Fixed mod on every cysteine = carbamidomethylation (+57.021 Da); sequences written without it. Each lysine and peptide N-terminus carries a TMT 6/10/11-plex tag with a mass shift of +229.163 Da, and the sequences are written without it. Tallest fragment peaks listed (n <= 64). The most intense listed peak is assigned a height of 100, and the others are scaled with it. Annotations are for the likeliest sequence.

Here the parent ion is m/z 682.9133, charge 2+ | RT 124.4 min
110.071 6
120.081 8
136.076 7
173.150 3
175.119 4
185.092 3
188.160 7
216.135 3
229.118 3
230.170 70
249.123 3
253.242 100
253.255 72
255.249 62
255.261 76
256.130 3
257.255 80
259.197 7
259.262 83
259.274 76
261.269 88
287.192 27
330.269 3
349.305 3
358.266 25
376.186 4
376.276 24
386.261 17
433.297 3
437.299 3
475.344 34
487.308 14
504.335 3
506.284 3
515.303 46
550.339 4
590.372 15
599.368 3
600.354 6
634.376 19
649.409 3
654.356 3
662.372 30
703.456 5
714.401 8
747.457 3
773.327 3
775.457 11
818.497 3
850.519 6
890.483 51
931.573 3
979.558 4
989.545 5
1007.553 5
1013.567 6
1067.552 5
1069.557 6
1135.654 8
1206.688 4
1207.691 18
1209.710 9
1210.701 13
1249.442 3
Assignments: 376.276: y1, 475.344: y2, 590.372: y3, 703.456: y4, 850.519: y5, 979.558: y6, 287.192: b1, 386.261: b2, 515.303: b3, 662.372: b4, 775.457: b5, 890.483: b6, 989.545: b7, 259.197: a1, 358.266: a2, 487.308: a3, 634.376: a4, 747.457: a5, 376.186: int VEF, 120.081: immonium F, 230.170: cleaved tag
ID: GVEFIDVK [confident, 99%]
Modifications: only the fixed ones | Formula: C58[13C]8H107N11[15N]2O17 | Mass error: +0.3 ppm | Matched intensity: 34% | Bond coverage: 7 of 7 | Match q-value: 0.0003 | Neutral mass: 1363.812 Da | Order taken from the database: none

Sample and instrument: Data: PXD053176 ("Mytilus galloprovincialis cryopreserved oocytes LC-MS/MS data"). Taxonomy: Mytilus galloprovincialis. The proteins had been digested by trypsin. The mass spectrometer used for acquisition was LTQ Orbitrap Elite.